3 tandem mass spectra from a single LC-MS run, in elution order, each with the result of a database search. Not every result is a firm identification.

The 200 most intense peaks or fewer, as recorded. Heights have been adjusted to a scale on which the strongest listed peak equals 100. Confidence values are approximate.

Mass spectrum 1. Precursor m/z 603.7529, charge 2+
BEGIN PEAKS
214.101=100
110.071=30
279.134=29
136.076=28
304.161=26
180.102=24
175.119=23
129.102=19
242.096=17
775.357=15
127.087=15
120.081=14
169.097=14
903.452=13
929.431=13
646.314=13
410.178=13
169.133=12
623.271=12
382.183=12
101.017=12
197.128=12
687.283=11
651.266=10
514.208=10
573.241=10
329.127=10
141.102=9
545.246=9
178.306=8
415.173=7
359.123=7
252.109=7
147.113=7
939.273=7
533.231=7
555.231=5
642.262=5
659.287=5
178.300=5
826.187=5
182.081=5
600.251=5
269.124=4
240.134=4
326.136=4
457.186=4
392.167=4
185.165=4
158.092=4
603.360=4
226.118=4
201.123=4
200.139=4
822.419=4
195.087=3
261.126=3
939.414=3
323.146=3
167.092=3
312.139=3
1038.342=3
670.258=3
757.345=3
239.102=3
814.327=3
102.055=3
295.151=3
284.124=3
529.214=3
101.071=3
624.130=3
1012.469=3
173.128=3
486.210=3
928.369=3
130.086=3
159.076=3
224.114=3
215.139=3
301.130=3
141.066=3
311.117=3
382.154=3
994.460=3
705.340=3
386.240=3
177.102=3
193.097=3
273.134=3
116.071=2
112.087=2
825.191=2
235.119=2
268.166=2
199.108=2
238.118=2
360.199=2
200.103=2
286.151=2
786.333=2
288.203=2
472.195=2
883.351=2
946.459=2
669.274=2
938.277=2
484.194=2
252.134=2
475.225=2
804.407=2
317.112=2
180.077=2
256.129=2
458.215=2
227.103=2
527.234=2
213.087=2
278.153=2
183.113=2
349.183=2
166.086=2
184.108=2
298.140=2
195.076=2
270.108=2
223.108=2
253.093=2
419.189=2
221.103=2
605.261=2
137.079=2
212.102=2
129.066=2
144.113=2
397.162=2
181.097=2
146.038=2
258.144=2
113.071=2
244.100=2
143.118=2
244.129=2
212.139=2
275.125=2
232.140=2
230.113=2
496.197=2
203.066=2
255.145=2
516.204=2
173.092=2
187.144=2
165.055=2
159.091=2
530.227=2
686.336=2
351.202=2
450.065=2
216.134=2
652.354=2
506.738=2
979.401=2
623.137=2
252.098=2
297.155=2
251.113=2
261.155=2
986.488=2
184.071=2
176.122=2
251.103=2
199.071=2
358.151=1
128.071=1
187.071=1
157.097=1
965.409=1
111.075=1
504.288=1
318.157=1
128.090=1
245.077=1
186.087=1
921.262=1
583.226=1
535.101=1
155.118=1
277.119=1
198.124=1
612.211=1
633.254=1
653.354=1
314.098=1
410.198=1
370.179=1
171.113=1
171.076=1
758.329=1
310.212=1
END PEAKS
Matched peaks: none made
Suggested sequence: no reliable match

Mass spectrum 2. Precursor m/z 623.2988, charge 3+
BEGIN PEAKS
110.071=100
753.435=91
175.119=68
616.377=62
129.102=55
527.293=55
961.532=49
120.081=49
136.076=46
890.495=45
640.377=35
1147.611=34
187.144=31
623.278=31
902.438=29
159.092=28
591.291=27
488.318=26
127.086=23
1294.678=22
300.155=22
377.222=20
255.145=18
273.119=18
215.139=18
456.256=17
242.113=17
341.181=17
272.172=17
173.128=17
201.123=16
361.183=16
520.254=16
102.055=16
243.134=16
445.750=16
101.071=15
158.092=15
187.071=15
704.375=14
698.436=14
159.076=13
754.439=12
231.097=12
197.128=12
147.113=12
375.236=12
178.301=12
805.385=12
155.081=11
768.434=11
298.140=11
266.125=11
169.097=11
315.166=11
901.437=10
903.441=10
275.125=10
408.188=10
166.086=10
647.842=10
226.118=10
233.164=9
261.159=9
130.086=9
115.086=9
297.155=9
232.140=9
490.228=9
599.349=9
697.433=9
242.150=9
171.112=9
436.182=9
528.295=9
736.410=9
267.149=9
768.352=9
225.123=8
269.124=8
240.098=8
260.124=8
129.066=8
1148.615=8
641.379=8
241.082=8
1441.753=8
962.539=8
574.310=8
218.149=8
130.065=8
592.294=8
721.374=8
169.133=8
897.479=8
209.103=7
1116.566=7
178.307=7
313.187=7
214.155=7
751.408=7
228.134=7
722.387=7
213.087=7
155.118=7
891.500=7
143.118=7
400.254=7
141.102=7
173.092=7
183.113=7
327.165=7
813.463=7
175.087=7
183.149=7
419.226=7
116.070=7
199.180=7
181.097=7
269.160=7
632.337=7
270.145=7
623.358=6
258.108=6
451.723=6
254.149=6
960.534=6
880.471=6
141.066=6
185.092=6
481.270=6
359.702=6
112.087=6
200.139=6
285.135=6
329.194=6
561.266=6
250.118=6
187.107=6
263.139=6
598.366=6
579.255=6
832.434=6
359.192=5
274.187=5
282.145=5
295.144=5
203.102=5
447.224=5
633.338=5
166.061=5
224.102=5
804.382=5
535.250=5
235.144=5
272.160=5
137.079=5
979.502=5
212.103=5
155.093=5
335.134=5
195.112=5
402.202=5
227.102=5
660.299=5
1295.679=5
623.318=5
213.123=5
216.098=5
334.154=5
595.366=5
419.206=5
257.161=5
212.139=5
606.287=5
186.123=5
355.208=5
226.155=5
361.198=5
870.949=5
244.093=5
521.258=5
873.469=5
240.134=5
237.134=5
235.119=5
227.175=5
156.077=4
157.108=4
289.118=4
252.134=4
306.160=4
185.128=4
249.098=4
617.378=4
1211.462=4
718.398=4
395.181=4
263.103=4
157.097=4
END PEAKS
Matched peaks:
| m/z | ion |
|---|---|
| 175.119 | y1+ +R |
| 272.172 | y2+ +P |
| 419.206 | y3+ +M(ox) |
| 520.254 | y4+ +T |
| 591.291 | y5+ +A |
| 704.375 | y6+ +L |
| 832.434 | y7+ +Q |
| 159.076 | b2+ +TG |
| 273.119 | b3+ +N |
| 436.182 | b4+ +Y |
| 535.250 | b5+ +V |
| 606.287 | b6+ +A |
| 157.108 | y1-H2O+ |
| 158.092 | y1-NH3+ |
| 255.145 | y2-NH3+ |
| 355.208 | y3-CH4SO+ |
| 456.256 | y4-CH4SO+ |
| 527.293 | y5-CH4SO+ |
| 640.377 | y6-CH4SO+ |
| 768.434 | y7-CH4SO+ |
| 897.479 | y8-CH4SO+ |
| 141.066 | b2-H2O+ |
| 660.299 | b7-NH3+ |
| 408.188 | a4+ |
| 101.071 | Q immonium |
| 102.055 | E immonium |
| 112.087 | R-NH3 immonium |
| 136.076 | Y immonium |
| 137.079 | Y immonium iso1 |
| 521.258 | y4+ iso1 |
| 528.295 | y5-CH4SO+ iso1 |
| 592.294 | y5+ iso1 |
| 641.379 | y6-CH4SO+ iso1 |
Suggested sequence: TGNYVAATEEQLATM(ox)PR (highly likely)
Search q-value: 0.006
From protein: Phosphonoacetaldehyde hydrolase (O3P69_016622, A0AAW0SXM9)
Probably co-isolated: KGELFFWAHHQLTVR [z=3] - b2+ 186.123, y2+ 274.187, b3+ 315.166, y3+ 375.236, y4+ 488.318, y5+ 616.377, b6+ 722.387, y6+ 753.435, y7+ 890.495, y8+ 961.532, b8+ 979.502, b9+ 1116.566, y9+ 1147.611, y10+ 1294.678, y11+ 1441.753

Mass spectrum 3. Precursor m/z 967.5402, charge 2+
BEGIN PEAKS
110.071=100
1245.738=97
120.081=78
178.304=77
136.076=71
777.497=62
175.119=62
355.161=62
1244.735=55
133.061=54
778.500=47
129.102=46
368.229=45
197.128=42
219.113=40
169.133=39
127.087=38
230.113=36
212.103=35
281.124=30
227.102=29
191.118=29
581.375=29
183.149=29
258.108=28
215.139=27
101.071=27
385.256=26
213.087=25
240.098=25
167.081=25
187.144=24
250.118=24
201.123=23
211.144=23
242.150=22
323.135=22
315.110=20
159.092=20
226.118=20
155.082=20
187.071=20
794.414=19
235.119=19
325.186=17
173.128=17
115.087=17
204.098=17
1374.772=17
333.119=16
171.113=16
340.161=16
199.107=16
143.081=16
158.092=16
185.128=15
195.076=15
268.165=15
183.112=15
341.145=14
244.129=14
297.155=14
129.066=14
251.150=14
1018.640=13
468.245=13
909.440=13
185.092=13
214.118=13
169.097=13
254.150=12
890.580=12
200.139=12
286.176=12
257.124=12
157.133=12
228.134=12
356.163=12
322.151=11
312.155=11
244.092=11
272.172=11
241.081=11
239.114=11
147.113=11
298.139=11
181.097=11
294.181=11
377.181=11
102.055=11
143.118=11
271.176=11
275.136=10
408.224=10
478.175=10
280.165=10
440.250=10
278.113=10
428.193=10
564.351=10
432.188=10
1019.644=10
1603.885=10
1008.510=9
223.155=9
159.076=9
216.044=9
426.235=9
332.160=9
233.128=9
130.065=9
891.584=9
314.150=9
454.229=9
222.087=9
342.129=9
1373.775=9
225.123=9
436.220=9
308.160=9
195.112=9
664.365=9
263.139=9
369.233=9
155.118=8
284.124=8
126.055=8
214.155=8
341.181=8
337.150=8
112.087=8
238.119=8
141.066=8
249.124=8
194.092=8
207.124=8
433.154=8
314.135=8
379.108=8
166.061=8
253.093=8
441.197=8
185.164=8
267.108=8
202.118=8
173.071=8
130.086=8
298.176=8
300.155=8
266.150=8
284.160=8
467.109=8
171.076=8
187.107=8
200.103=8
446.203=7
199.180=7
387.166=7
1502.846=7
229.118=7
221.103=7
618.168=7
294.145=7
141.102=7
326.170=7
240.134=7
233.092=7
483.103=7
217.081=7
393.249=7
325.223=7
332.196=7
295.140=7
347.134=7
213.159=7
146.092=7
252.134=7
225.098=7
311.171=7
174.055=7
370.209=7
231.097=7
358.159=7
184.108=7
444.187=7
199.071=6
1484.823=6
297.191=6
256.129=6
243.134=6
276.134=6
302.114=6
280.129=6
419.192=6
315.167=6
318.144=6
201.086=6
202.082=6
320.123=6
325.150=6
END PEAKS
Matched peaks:
| m/z | ion |
|---|---|
| 175.119 | y1+ +R |
| 385.256 | y3+ +PL |
| 581.375 | y5+ +PV |
| 777.497 | y7+ +PV |
| 890.580 | y8+ +I |
| 1018.640 | y9+ +Q |
| 1244.735 | y11+ +PE |
| 1373.775 | y12+ +E |
| 219.113 | b2+ +FA |
| 332.196 | b3+ +L |
| 158.092 | y1-NH3+ |
| 271.176 | y2-NH3+ |
| 368.229 | y3-NH3+ |
| 564.351 | y5-NH3+ |
| 191.118 | a2+ |
| 268.165 | internal ALT-H2O |
| 286.176 | internal ALT |
| 294.181 | internal PVP |
| 337.150 | internal QEP-H2O |
| 355.161 | internal QEP |
| 393.249 | internal PVPV |
| 468.245 | internal PEQI |
| 664.365 | internal PEQIPV |
| 101.071 | Q immonium |
| 102.055 | E immonium |
| 112.087 | R-NH3 immonium |
| 120.081 | F immonium |
| 356.163 | internal QEP iso1 |
| 369.233 | y3-NH3+ iso1 |
| 778.500 | y7+ iso1 |
| 891.584 | y8+ iso1 |
| 1019.644 | y9+ iso1 |
Suggested sequence: FALTQEPEQIPVPVPLR (almost certain)
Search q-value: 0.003
From protein: Serine aminopeptidase S33 domain-containing protein (O3P69_006089, A0AAW0U6F5)

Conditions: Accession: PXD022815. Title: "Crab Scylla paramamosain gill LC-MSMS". The sample derives from Scylla paramamosain. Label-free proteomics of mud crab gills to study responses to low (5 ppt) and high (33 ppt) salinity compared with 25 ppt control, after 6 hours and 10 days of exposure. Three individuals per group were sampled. Protein cleavage by trypsin. Mass spectrometer Orbitrap Fusion Lumos, fragmentation HCD.